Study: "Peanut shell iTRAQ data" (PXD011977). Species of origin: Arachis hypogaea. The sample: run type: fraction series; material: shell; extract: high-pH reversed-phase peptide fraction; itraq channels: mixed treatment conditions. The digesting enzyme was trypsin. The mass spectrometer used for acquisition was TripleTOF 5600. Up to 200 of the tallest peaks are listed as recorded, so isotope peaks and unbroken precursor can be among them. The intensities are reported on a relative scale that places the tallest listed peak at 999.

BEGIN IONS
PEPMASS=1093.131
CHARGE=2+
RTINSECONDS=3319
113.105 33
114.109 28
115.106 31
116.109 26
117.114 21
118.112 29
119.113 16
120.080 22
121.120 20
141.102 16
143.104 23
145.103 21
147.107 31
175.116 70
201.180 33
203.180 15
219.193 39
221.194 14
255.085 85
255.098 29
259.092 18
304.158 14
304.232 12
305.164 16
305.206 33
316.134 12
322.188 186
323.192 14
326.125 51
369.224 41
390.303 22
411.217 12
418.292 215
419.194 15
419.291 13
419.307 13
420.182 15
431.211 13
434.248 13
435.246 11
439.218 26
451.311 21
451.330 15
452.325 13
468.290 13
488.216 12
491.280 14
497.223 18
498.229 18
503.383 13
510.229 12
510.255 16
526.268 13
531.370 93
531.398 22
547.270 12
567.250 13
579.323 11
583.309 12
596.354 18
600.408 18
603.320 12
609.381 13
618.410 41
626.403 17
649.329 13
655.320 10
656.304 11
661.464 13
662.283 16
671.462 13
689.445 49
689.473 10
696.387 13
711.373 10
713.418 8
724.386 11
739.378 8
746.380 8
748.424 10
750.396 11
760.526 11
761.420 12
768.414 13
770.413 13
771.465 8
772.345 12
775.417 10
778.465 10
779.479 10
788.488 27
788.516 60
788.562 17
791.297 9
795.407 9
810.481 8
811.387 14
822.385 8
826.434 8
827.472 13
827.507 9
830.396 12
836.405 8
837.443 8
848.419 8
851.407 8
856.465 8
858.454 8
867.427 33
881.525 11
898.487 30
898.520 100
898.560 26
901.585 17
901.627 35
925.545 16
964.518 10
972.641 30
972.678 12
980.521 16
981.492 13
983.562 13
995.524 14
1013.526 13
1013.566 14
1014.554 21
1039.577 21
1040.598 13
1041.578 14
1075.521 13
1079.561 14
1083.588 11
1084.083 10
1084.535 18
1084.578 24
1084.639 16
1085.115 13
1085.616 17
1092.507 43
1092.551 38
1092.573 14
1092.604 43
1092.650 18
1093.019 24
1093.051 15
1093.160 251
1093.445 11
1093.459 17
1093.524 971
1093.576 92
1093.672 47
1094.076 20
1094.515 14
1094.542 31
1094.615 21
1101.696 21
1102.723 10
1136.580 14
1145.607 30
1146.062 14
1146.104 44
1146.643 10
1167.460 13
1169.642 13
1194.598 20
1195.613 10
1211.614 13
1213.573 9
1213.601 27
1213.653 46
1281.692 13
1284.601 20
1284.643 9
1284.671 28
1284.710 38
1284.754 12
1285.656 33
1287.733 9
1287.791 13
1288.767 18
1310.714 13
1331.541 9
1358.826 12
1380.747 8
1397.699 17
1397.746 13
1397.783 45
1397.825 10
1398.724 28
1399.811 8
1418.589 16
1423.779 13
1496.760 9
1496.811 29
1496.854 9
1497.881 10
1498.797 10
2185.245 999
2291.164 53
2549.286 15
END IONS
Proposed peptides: {"(itraq8)-LISAVIAEADAGGSPALVAR": 0.99}
Molecular formula: C89[13C]7H165N26[15N]O30
Theoretical neutral mass: 2184.2421 Da
Backbone bonds with an ion: 14 of 19
Assignments:
- p, 2185.245
- b1, 418.292
- y10, 898.520
- b2, 531.370
- y1, 175.116
- b5, 788.516
- b4, 689.445
- b12-H2O, 1397.783
- b3, 618.410
- tag reporter, 113.105
- tag reporter, 115.106
- b7, 972.641
- tag reporter, 118.112
- y16, 1496.811
- y14, 1284.671
- tag reporter, 114.109
- y13, 1213.601
- tag reporter, 116.109
- y12, 1084.578
- a1, 390.303
- tag reporter, 117.114
- b8, 1101.696
- tag reporter, 121.120
- b3-H2O, 600.408
- b6, 901.585
- y6, 626.403
- tag reporter, 119.113
- y11-H2O, 995.524
- y6-NH3, 609.381
- y15, 1397.746
- b1 13C, 419.291
- y9, 827.472
- y11, 1013.526
- a2, 503.383
- a5, 760.526
- y17-H2O 2+, 775.417
- b10, 1287.733
- y7, 713.418